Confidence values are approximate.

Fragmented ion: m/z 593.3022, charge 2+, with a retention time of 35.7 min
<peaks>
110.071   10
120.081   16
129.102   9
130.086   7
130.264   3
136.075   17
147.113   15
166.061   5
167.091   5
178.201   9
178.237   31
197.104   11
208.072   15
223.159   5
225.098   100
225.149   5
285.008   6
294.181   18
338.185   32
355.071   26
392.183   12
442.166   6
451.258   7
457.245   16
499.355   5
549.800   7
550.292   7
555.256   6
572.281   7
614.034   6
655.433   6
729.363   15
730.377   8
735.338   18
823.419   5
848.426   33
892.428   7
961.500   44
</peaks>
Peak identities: 225.098 is b2 | 961.500 is y7 | 848.426 is y6 | 338.185 is b3 | 735.338 is y5 | 294.181 is y2 | 136.075 is imm(Y) | 120.081 is imm(F) | 457.245 is y3 | 147.113 is y1 | 729.363 is b6 | 392.183 is internal-LYD | 197.104 is a2 | 110.071 is imm(H) | 129.102 is y1-H2O | 130.086 is y1-NH3 | 572.281 is y4 | 451.258 is b4 | 892.428 is b7
Best hit: SHILYDYFK [firm, 99%]
Elemental formula: C58H80N12O15
Precursor mass error: +2.7 ppm
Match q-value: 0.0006
Order taken from the database: S1-H2

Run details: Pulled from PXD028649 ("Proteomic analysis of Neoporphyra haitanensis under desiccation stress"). This sample is of Pyropia haitanensis origin. Conditions of this sample: material: thalli; treatment: hydrated (control). The digestion used trypsin. Acquired on Orbitrap Fusion Lumos with HCD.